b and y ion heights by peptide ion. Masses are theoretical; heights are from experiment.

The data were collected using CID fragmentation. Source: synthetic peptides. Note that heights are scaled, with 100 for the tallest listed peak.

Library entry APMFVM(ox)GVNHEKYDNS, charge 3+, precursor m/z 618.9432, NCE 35
300.1376	3	b3
446.6934	1	y7^2
447.2061	4	b4
503.7149	3	y8^2
546.2745	6	b5
550.7545	1	b10^2
553.2491	1	y9^2
581.7598	6	y10^2
626.2780	1	y5
655.2775	16	y11^2
693.3099	1	b6
704.8117	29	y12^2
755.3206	3	y6
760.8549	3	b13^2
778.3459	75	y13^2
818.3683	10	b14^2
843.8661	100	y14^2
849.3997	1	b8
875.3898	6	b15^2
892.3795	10	y7
1006.4225	1	y8

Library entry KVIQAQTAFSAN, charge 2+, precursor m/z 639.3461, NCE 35
204.0979	8	y2
291.1299	32	y3
341.2547	22	b3
420.7505	5	b8^2
438.1983	40	y4
469.3133	12	b4
494.2847	3	b9^2
509.2354	22	y5
537.8007	13	b10^2
540.3504	27	b5
573.3193	100	b11^2
610.2831	48	y6
668.4090	35	b6
738.3417	22	y7
769.4567	20	b7
809.3788	23	y8
840.4938	63	b8
937.4374	32	y9
987.5622	100	b9
1050.5215	10	y10
1074.5942	27	b10
1145.6313	62	b11

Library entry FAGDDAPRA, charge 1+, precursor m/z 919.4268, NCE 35
343.2088	17	y3
414.2459	100	y4
529.2729	100	y5
644.2998	6	y6
701.3213	7	y7
830.3792	32	b8

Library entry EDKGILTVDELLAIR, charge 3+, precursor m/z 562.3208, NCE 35
175.1190	13	y1
180.1237	1	y3^2
187.0895	1	b3^2
245.0768	6	b2
288.2030	46	y2
293.2078	9	y5^2
357.7291	6	y6^2
359.2401	100	y3
373.1718	3	b3
379.2082	3	b7^2
415.2425	16	y7^2
428.7424	23	b8^2
430.1932	7	b4
464.7767	9	y8^2
472.3242	89	y4
486.2558	24	b9^2
515.3006	17	y9^2
543.2773	29	b5
550.7772	44	b10^2
571.8426	3	y10^2
585.4083	29	y5
607.3192	53	b11^2
628.3846	3	y11^2
656.3614	23	b6
656.8954	9	y12^2
663.8612	63	b12^2
699.3798	59	b13^2
714.4509	12	y6
720.9429	5	y13^2
755.9218	31	b14^2
757.4091	11	b7
778.4564	4	y14^2
829.4778	23	y7
856.4775	4	b8
1100.5470	7	b10
1213.6311	5	b11

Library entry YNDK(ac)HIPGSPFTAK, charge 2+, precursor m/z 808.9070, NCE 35
278.1135	3	b2
319.1976	8	y3
393.1405	6	b3
459.2582	3	y9^2
466.2660	3	y4
527.7877	3	y10^2
563.3188	75	y5
612.8404	43	y11^2
649.8118	2	b11^2
650.3508	29	y6
670.3539	25	y12^2
700.3049	100	b5
707.3723	15	y7
727.3754	13	y13^2
735.8542	6	b13^2
804.4250	23	y8
813.3890	22	b6
910.4418	5	b7
917.5091	54	y9
967.4632	5	b8
1054.5680	55	y10
1224.6736	3	y11
1298.6165	7	b11
1339.7004	2	y12
1399.6641	3	b12
1453.7434	2	y13
1470.7012	7	b13

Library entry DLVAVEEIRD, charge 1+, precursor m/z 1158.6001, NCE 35
399.2238	3	b4
403.2299	6	y3
498.2922	2	b5
532.2725	7	y4
756.3774	5	b7
760.3835	1	y6
831.4207	3	y7
930.4891	3	y8
1025.5626	39	b9
1043.5731	100	y9

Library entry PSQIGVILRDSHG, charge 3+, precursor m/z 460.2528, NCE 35
185.0921	7	b2
213.0982	3	y2
300.1302	12	y3
313.1506	9	b3
342.6748	5	y6^2
399.2169	12	y7^2
415.1572	6	y4
426.2347	37	b4
448.7511	12	y8^2
477.2618	27	y9^2
483.2562	3	b5
533.8038	31	y10^2
540.3140	29	b10^2
571.2583	4	y5
582.3246	5	b6
583.8300	8	b11^2
597.8331	33	y11^2
641.3491	100	y12^2
652.3595	1	b12^2
684.3423	6	y6
695.4086	2	b7
797.4265	5	y7
896.4948	1	y8
953.5163	3	y9

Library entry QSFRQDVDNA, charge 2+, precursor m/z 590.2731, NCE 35
204.0979	16	y2
216.0979	5	b2
319.1248	39	y3
363.1663	5	b3
381.6801	5	b6^2
409.1936	8	y7^2
418.1932	15	y4
431.2143	11	b7^2
482.7278	5	y8^2
488.7278	31	b8^2
519.2674	23	b4
526.2438	16	y9^2
533.2202	60	y5
545.7493	81	b9^2
647.3260	11	b5
661.2787	11	y6
762.3529	26	b6
817.3799	18	y7
861.4213	100	b7
964.4483	18	y8
976.4483	58	b8
1051.4803	3	y9

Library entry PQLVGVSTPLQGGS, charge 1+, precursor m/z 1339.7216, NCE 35
438.2711	13	b4
461.2354	1	y5
495.2926	10	b5
558.2882	100	y6
594.3610	47	b6
659.3359	33	y7
681.3930	12	b7
746.3679	72	y8
782.4407	48	b8
845.4363	7	y9
879.4935	4	b9
902.4578	71	y10
992.5775	20	b10
1001.5262	25	y11
1114.6102	34	y12
1120.6361	77	b11
1177.6576	19	b12
1234.6790	34	b13
1242.6688	2	y13

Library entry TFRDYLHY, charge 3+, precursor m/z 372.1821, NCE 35
182.0812	5	y1
203.1159	2	b3^2
249.1234	3	b2
260.6294	6	b4^2
298.1474	2	y4^2
319.1401	8	y2
342.1610	1	b5^2
432.2242	9	y3
433.7114	37	y6^2
467.2325	11	b7^2
507.2456	100	y7^2
520.2514	3	b4
595.2875	3	y4
796.3988	1	b6